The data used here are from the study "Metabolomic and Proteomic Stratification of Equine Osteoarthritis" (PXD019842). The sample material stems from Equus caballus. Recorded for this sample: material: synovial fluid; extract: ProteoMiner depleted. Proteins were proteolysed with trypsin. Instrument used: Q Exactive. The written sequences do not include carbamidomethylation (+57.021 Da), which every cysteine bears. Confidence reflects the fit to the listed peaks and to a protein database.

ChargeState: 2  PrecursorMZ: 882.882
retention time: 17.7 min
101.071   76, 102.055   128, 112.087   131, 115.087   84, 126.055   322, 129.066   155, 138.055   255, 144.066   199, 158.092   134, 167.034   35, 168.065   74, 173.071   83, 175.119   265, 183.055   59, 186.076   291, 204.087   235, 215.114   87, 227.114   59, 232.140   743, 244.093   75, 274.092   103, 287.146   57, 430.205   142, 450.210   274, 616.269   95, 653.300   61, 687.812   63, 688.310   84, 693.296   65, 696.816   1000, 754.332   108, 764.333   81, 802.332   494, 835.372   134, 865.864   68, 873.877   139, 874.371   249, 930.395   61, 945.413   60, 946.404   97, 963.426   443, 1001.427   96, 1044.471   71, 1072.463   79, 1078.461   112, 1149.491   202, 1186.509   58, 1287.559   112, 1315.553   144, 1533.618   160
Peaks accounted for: [(175.12, "y1"), (232.14, "y2"), (450.21, "y3"), (693.30, "y5"), (764.33, "y6"), (835.37, "y7"), (963.43, "y8"), (1078.46, "y9"), (1149.49, "y10"), (653.30, "y11++"), (696.82, "y12++"), (754.33, "y13++"), (129.07, "b2"), (616.27, "b6"), (802.33, "b8"), (930.40, "b9"), (1001.43, "b10"), (1072.46, "b11"), (1186.51, "b12"), (1315.55, "b13"), (1533.62, "b14"), (158.09, "y1-NH3"), (215.11, "y2-NH3"), (945.41, "y8-H2O"), (946.40, "y8-NH3"), (687.81, "y12-H2O++"), (688.31, "y12-NH3++"), (101.07, "a2"), (1044.47, "a11"), (1287.56, "a13"), (873.88, "precursor-H2O++"), (874.37, "precursor-NH3++"), (244.09, "internal DQ"), (430.21, "internal DSRA"), (102.06, "immonium E"), (112.09, "immonium R-NH3")]
Matches:
* GAEDSRADQAANEW(diox)GR - 0.90
Modified residues: dioxidation on W14
Bonds covered: 14 of 15
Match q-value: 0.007
Measured neutral mass: 1763.749 Da
Residues whose order the peaks leave open: G1-A2